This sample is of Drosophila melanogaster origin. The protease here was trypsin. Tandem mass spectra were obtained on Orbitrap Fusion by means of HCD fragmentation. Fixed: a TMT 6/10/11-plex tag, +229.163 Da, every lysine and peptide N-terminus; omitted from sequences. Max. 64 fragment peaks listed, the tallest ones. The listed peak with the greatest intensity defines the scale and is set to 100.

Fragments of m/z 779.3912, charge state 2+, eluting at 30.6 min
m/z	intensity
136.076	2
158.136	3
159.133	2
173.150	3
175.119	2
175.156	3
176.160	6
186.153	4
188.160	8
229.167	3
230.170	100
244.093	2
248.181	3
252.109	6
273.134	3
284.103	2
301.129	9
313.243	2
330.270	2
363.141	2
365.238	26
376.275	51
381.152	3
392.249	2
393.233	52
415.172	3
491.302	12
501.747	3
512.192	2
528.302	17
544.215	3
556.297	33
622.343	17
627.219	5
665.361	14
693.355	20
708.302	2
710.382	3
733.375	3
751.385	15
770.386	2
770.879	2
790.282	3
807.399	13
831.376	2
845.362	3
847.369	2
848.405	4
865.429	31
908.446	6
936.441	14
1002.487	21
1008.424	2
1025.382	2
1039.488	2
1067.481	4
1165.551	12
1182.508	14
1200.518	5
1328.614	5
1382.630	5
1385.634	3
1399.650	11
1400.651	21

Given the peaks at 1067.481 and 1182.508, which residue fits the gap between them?
The separation is 115.027, consistent with aspartate (D) at residue mass 115.027.

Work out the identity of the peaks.
mz,ion
376.275,y1
491.302,y2
622.343,y3
751.385,y4
865.429,y5
1002.487,y6
501.747,y6(2+)
1165.551,y7
393.233,b1
556.297,b2
693.355,b3
807.399,b4
936.441,b5
1067.481,b6
1182.508,b7
733.375,y4-H2O
848.405,y5-NH3
365.238,a1
528.302,a2
665.361,a3
908.446,a5
1039.488,a6
770.386,precursor-H2O(2+)
770.879,precursor-NH3(2+)
244.093,internal NE
252.109,internal HN
273.134,internal YH-CO
301.129,internal YH
363.141,internal HNE-H2O
381.152,internal HNE
415.172,internal YHN
512.192,internal HNEM
544.215,internal YHNE
136.076,immonium Y
230.170,tag ion

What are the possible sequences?
- YYHNEMDK - very strong, 99%

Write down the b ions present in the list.
b1, b2, b3, b4, b5, b6 and b7.